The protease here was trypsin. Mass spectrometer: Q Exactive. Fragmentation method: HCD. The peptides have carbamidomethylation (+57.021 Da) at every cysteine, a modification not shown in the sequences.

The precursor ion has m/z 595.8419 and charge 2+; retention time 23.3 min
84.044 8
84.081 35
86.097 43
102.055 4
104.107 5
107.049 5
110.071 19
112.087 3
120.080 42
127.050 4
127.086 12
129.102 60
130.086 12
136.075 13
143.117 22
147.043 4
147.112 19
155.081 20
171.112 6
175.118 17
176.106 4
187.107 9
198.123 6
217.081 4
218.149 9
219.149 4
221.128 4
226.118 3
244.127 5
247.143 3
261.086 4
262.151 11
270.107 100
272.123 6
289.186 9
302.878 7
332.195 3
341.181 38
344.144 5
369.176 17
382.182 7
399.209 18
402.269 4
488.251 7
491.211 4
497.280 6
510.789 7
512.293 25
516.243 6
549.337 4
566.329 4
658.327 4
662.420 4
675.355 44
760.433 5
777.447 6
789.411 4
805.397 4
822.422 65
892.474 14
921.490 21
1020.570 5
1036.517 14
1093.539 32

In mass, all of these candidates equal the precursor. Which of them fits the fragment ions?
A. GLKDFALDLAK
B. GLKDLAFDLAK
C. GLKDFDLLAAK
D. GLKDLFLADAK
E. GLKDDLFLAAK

Answer: E

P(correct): 99%
Peak annotations: Imm-K-17 (84.081), Imm-L/I (86.097), Imm-F (120.080), y1-18 (129.102), y1-17 (130.086), a2 (143.117), y1 (147.112), b2 (171.112), y2 (218.149), y3 (289.186), int FLA (332.195), int DDL (344.144), y4 (402.269), int DDLF (491.211), y9^2 (510.789), y5 (549.337), y6 (662.420), y7 (777.447), b7 (789.411), y8 (892.474), y9 (1020.570)